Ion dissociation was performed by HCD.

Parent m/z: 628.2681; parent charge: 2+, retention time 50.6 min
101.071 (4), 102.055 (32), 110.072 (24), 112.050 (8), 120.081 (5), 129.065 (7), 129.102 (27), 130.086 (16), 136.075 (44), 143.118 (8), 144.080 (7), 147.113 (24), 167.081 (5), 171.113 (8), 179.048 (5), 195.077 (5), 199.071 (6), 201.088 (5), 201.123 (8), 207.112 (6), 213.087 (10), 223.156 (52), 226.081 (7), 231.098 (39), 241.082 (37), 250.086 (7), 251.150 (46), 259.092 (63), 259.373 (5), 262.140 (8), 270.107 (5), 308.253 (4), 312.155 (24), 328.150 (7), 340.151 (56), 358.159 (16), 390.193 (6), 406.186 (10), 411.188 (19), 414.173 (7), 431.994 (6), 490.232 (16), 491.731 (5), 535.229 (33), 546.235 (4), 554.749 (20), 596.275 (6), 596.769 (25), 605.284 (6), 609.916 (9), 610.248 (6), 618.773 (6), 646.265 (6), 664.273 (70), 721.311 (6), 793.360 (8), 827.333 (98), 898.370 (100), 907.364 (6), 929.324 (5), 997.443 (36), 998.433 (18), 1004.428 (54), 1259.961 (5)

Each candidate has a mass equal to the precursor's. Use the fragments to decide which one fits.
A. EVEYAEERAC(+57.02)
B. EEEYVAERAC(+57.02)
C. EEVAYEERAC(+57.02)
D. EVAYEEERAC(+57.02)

Answer: C

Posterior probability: 99%
Labelled peaks:
- y1, 179.048
- y2, 250.086
- y3, 406.186
- y4, 535.229
- y5, 664.273
- y6, 827.333
- y6++, 414.173
- y7, 898.370
- y8, 997.443
- b2, 259.092
- b3, 358.159
- b6, 721.311
- y5-H2O, 646.265
- b2-H2O, 241.082
- b3-H2O, 340.151
- b4-H2O, 411.188
- a1, 102.055
- a2, 231.098
- internal-VA-CO, 143.118
- internal-VA, 171.113
- Imm-Y, 136.075